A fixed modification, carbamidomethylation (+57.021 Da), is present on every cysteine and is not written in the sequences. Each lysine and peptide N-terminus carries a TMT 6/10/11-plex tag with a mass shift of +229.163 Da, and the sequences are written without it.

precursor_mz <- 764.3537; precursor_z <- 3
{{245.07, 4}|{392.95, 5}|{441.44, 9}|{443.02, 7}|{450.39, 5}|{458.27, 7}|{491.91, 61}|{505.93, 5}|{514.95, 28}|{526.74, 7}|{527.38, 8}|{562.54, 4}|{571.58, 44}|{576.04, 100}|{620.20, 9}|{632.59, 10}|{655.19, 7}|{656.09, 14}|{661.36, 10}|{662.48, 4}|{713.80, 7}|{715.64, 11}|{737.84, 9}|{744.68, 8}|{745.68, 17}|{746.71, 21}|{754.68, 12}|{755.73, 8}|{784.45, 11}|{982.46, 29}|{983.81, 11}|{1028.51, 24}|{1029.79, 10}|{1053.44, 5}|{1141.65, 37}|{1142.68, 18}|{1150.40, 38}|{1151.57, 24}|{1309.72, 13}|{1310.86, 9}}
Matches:
* DLPTGADELPAPGS[Phospho]PEMER	99%
Modifications: phosphorylation on S14
Matched intensity: 77%
Cleavages seen: 8 of 18
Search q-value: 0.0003
Source protein: Phosphoinositide 3-kinase regulatory subunit 6 (PIK3R6, Q5UE93)
Residues: 345-363
Taxon: Homo sapiens
Precursor neutral mass: 2290.039 Da
Fragment assignments:
m/z 392.95: b6++
m/z 450.39: b7++
m/z 458.27: b2
m/z 491.91: y8++
m/z 514.95: b8++
m/z 526.74: y10-H3PO4++
m/z 562.54: b9-H2O++
m/z 571.58: b9++
m/z 576.04: y10++
m/z 620.20: b10++
m/z 632.59: y11++
m/z 661.36: y5
m/z 662.48: y5 isotope
m/z 754.68: y13++
m/z 784.45: b6
m/z 982.46: y8
m/z 1028.51: b8
m/z 1053.44: y9
m/z 1141.65: b9
m/z 1142.68: b9 isotope
m/z 1150.40: y10
m/z 1151.57: y10 isotope
m/z 1309.72: b11
m/z 1310.86: b11 isotope

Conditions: Taxon: Homo sapiens. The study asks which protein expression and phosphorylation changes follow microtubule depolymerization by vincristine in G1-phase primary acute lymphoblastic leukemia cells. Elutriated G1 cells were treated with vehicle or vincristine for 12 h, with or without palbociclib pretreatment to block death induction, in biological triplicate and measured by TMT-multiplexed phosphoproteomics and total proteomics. Sample details: strain: ALL-5 primary acute lymphoblastic leukemia cells; material: cells (G1 phase, elutriated); health: acute lymphoblastic leukemia; medium: Iscove's Modified Dulbecco's Medium with supplements; extract: phosphopeptide enriched (TiO2 and Fe-NTA). Proteins were digested with trypsin. Spectra from Orbitrap Fusion Lumos. Fragments were measured at unit resolution, so match them within 0.5 m/z.